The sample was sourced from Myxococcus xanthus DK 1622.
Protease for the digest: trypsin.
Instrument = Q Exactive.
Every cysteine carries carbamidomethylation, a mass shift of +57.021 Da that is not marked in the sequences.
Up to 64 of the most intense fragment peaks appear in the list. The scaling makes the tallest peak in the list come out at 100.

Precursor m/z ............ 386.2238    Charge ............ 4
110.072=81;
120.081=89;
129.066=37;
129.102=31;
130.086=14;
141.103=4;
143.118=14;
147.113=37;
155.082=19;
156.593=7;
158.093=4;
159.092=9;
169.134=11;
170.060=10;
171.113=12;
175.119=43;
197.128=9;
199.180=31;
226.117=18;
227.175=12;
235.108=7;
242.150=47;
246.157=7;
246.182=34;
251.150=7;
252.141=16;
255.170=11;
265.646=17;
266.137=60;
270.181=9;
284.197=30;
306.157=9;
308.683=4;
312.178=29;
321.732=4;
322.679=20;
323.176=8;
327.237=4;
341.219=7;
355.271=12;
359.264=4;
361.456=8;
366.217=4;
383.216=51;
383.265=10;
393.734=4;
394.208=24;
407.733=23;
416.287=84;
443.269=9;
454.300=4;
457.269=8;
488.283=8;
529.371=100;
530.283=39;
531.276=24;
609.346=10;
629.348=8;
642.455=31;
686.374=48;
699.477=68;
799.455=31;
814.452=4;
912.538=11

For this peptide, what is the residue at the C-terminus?
Arginine (R).

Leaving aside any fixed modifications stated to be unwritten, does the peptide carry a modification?
No, nothing to report.

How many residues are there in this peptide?
Peptide length = 15 residues.

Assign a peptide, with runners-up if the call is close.
VPGAPAHLLGVFAHR
Reliability: firm, 99%
Could also be: none close

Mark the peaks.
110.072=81 [imm(H)];
120.081=89 [imm(F)];
129.066=37 [?];
129.102=31 [?];
130.086=14 [?];
141.103=4 [?];
143.118=14 [?];
147.113=37 [?];
155.082=19 [?];
156.593=7 [y2^2];
158.093=4 [y1-NH3];
159.092=9 [?];
169.134=11 [a2];
170.060=10 [?];
171.113=12 [?];
175.119=43 [y1];
197.128=9 [b2];
199.180=31 [?];
226.117=18 [PGA internal];
227.175=12 [?];
235.108=7 [?];
242.150=47 [?];
246.157=7 [?];
246.182=34 [?];
251.150=7 [?];
252.141=16 [?];
255.170=11 [?];
265.646=17 [y4^2];
266.137=60 [?];
270.181=9 [LGV internal];
284.197=30 [LLG internal];
306.157=9 [PAH internal];
308.683=4 [?];
312.178=29 [y2];
321.732=4 [?];
322.679=20 [?];
323.176=8 [?];
327.237=4 [?];
341.219=7 [?];
355.271=12 [?];
359.264=4 [?];
361.456=8 [y14^4];
366.217=4 [?];
383.216=51 [y3];
383.265=10 [LLGV internal];
393.734=4 [?];
394.208=24 [PGAPA internal];
407.733=23 [?];
416.287=84 [?];
443.269=9 [?];
454.300=4 [?];
457.269=8 [b10^2];
488.283=8 [?];
529.371=100 [?];
530.283=39 [y4];
531.276=24 [?];
609.346=10 [y11^2];
629.348=8 [y5];
642.455=31 [?];
686.374=48 [y6];
699.477=68 [?];
799.455=31 [y7];
814.452=4 [?];
912.538=11 [y8]
Likely interfering peptide: AGLLGLVK, charge 2, m/z 385.76; its peaks: b2 (129.066) | y1 (147.113) | b3 (242.150) | y2 (246.182) | y3 (359.264) | y4 (416.287) | y5 (529.371) | y6 (642.455) | y7 (699.477)